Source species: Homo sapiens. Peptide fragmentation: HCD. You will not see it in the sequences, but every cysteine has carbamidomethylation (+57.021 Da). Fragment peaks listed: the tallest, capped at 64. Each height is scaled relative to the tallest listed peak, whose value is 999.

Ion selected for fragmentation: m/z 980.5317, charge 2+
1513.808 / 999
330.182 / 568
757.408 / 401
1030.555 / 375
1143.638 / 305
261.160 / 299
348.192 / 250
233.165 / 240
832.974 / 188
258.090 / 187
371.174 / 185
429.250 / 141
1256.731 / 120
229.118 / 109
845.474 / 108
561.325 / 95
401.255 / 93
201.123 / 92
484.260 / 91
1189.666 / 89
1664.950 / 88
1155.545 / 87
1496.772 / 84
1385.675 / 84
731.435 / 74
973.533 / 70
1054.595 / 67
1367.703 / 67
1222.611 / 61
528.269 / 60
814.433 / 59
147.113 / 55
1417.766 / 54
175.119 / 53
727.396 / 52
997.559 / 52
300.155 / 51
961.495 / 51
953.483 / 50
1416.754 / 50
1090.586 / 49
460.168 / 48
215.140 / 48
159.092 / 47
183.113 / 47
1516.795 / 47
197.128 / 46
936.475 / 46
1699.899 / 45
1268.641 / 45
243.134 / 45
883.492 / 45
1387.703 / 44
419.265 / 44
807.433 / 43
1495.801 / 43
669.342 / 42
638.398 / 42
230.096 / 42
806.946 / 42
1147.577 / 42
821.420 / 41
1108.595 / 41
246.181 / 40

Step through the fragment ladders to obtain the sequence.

Precursor m/z = 980.5317, charge = 2+, neutral mass = 1959.049 Da.

The y ions, taken from the C-terminus, build up from water plus a proton (19.018):
y1 147.113: +128.095 = K
y2 246.181: +99.068 = V
y ion 561.325: +315.144 = residues left unassigned
y ion 731.435: +170.110 = a gap that may be A + V, or G + L/I (this step gives no order)
y ion 845.474: +114.039 = N
y ion 973.533: +128.059 = Q
y ion 1030.555: +57.022 = G
y ion 1143.638: +113.083 = L/I
y ion 1256.731: +113.093 = L/I
y ion 1416.754: +160.023 = C(+57.02)
y ion 1513.808: +97.054 = P
y ion 1699.899: +186.091 = a gap that may be W, or S + V (this step gives no order)
Remainder from the last y ion to MH+: 260.16 = a gap that may be F + L/I (this step gives no order)

Series: b; read from: N-terminus; start: a proton (1.007):
b2 261.160: +260.153 = a gap that may be F + L/I (this step gives no order)
b3 348.192: +87.032 = S

b 348.192 plus y 1513.808 differs from the neutral mass plus two protons by 99.06 = V

So far the sequence reads [260.153]SVPCLLGQN[170.110][315.144]VK, with masses in place of the unread parts. L stands for leucine or isoleucine, which have the same mass.

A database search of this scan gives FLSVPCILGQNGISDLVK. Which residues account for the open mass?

260.153 = FL (calculated 260.152)
170.110 = GI (calculated 170.106)
315.144 = SDL (calculated 315.143)
Whole peptide: calculated 1959.050 Da, measured 1959.049.

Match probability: 99%
Peak annotations: 1513.808 is y(14); 330.182 is b(3)-H2O; 757.408 is y(14)^2+; 1030.555 is y(10); 1143.638 is y(11); 261.160 is b(2); 348.192 is b(3); 233.165 is a(2); 258.090 is int PC; 371.174 is int PCI; 429.250 is b(4)-H2O; 1256.731 is y(12); 229.118 is int DL; 845.474 is y(8); 561.325 is y(5); 201.123 is int LS; 484.260 is int PCIL; 1496.772 is y(14)-NH3; 731.435 is y(7); 973.533 is y(9); 147.113 is y(1); 1417.766 is y(13) iso1; 1416.754 is y(13); 183.113 is int LS-H2O; 197.128 is int VP; 1699.899 is y(16); 1268.641 is b(12)-H2O; 1495.801 is y(14)-H2O; 669.342 is int PCILGQ; 230.096 is int PC-CO; 806.946 is y(15)^2+; 246.181 is y(2)